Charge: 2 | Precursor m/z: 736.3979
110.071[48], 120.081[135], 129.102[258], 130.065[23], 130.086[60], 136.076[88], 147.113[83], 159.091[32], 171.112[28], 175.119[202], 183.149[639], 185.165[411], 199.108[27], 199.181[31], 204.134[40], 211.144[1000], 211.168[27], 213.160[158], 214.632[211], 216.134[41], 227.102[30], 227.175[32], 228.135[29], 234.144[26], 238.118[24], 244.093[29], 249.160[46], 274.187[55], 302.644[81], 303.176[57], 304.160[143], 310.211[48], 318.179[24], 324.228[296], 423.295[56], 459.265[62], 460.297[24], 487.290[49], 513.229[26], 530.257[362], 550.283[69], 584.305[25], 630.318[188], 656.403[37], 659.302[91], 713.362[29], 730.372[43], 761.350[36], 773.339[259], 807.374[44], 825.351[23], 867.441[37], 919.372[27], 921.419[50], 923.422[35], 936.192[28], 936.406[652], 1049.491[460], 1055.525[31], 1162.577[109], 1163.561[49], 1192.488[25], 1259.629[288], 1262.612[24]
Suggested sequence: VIPLIYNEPEER 99%
Modified residues: none
Elemental formula: C67H106N16O21
Cleavages seen: 9 of 11
Protein's organism: Brachypodium distachyon
Observed mass: 1470.781 Da
Residues the ladder does not order: V1-I2, P9-E10
Fragment ions: 136.076: immonium Y | 175.119: y1 | 183.149: int IP-CO | 185.165: a2 | 199.108: int EP-CO | 199.181: int LI-CO | 211.144: int IP | 213.160: b2 | 227.102: int EP | 227.175: int LI | 244.093: int NE | 304.160: y2 | 310.211: b3 | 324.228: int IPL | 423.295: b4 | 487.290: int PLIY | 513.229: y4-NH3 | 530.257: y4 | 630.318: y10²⁺ | 659.302: y5 | 773.339: y6 | 919.372: y7-NH3 | 936.406: y7 | 1049.491: y8 | 1162.577: y9 | 1259.629: y10

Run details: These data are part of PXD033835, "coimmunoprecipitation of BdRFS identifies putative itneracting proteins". The specimen is from Brachypodium distachyon. The peptides come from proteins digested with trypsin. Data were collected with HCD fragmentation on Q Exactive HF.